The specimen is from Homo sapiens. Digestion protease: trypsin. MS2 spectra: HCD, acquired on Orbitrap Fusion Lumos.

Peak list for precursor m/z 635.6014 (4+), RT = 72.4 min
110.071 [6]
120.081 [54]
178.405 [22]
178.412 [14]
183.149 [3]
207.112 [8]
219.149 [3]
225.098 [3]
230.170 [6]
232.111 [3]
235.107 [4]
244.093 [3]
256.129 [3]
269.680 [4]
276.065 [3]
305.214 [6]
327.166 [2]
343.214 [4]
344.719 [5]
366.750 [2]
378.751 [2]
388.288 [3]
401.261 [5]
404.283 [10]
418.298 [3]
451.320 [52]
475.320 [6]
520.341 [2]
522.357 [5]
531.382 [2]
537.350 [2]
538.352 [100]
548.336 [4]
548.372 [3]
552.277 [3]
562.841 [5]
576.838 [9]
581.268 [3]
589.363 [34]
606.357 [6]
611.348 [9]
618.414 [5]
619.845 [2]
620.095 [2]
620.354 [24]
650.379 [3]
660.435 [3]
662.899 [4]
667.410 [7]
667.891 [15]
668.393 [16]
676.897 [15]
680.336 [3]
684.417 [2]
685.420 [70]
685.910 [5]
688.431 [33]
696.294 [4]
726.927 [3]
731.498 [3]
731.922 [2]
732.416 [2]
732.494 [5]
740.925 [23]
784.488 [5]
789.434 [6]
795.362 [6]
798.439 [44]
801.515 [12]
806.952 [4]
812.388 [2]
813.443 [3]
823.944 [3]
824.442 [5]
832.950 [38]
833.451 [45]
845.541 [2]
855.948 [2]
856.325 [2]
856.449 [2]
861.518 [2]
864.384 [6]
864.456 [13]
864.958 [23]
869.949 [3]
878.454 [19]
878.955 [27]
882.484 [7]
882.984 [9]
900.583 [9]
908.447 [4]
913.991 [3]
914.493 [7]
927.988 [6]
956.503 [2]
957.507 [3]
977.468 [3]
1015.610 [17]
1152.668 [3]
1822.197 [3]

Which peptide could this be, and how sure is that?
#1 (tmtpro)-VANVIVDHSLQDC(cam)VFSK(tmtpro) (confident, 99%)

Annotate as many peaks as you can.
y1+ (451.320), y2+ (538.352), y2++ (269.680), y3+ (685.420), y3++ (343.214), y4+ (784.488), y12++ (869.949), b1+ (404.283), b2+ (475.320), b3+ (589.363), b4+ (688.431), b5+ (801.515), b6+ (900.583), b7+ (1015.610), b8+ (1152.668), b8++ (576.838), b9++ (620.354), b10++ (676.897), b11++ (740.925), b12++ (798.439), b13++ (878.454), b14++ (927.988), y2-H2O+ (520.341), y3-H2O+ (667.410), y3-NH3+ (668.393), b9-H2O++ (611.348), b10-H2O++ (667.891), b11-H2O++ (731.922), b11-NH3++ (732.416), b12-H2O++ (789.434), a4+ (660.435), int. FS-CO (207.112), int. HS (225.098), int. FS (235.107), int. QD (244.093), int. DC(cam) (276.065), H immonium (110.071), F immonium (120.081), intact tag (305.214), b13++ 13C (878.955)

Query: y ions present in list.
y1, y2, y3, y4 and y12.

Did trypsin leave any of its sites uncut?
No, none.